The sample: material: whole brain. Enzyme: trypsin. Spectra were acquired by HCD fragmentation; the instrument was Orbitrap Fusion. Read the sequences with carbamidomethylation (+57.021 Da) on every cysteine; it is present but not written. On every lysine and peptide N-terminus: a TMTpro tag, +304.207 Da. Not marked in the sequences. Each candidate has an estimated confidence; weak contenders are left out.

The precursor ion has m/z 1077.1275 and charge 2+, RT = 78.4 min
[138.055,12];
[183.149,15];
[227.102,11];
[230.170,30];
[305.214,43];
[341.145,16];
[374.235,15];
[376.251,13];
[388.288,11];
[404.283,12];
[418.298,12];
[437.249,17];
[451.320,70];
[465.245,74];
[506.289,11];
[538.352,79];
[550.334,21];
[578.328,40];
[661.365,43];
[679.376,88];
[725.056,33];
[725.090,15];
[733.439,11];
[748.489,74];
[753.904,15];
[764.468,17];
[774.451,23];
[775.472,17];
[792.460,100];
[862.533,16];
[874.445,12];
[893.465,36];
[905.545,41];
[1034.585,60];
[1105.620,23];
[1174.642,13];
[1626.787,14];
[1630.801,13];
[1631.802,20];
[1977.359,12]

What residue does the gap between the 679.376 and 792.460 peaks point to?
Observed 113.084, residue mass 113.084, matched to leucine or isoleucine (L/I).

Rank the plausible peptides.
CLTIIEASVNPISK
Confidence: firm
Also possible: n/a

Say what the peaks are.
305.214 intact tag; 437.249 a1; 451.320 y1; 465.245 b1; 538.352 y2; 550.334 a2; 578.328 b2; 661.365 b3-H2O; 679.376 b3; 748.489 y4; 764.468 a4; 774.451 b4-H2O; 792.460 b4; 862.533 y5; 905.545 b5; 1034.585 b6; 1105.620 b7; 1174.642 b8-H2O

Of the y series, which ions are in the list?
y1, y2, y4 and y5.